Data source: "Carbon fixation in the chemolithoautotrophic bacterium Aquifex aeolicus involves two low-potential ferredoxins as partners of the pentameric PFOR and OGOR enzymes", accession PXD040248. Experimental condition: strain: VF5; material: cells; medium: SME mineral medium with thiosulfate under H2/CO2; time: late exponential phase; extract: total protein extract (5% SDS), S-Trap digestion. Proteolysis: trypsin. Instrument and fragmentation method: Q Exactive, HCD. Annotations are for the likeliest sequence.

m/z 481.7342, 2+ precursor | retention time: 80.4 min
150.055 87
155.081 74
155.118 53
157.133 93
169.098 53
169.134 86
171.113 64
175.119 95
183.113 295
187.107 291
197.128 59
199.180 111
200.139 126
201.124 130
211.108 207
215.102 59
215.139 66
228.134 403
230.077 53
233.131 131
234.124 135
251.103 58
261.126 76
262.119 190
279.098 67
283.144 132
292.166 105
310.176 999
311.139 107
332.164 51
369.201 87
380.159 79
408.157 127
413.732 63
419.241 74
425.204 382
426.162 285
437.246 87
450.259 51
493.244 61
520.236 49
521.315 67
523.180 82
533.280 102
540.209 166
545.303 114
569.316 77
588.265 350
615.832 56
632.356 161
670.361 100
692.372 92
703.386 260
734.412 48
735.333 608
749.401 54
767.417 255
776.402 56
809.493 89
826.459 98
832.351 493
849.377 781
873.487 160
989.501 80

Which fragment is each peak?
[(310.176, "y2"), (425.204, "y3"), (588.265, "y4"), (735.333, "y5"), (849.377, "y6"), (228.134, "b2"), (292.166, "y2-H2O"), (832.351, "y6-NH3"), (211.108, "b2-NH3"), (200.139, "a2"), (234.124, "NF-CO internal"), (251.103, "YD-CO internal"), (262.119, "NF internal"), (279.098, "YD internal"), (283.144, "FY-CO internal"), (311.139, "FY internal"), (540.209, "NFYD internal")]

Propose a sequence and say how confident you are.
  INFYDYK - almost certain, 99%

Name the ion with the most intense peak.
The peak at m/z 310.176 belongs to y2, i.e. the last 2 residues (YK), charge 1+.

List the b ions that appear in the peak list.
b2.

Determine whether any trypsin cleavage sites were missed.
No site was missed.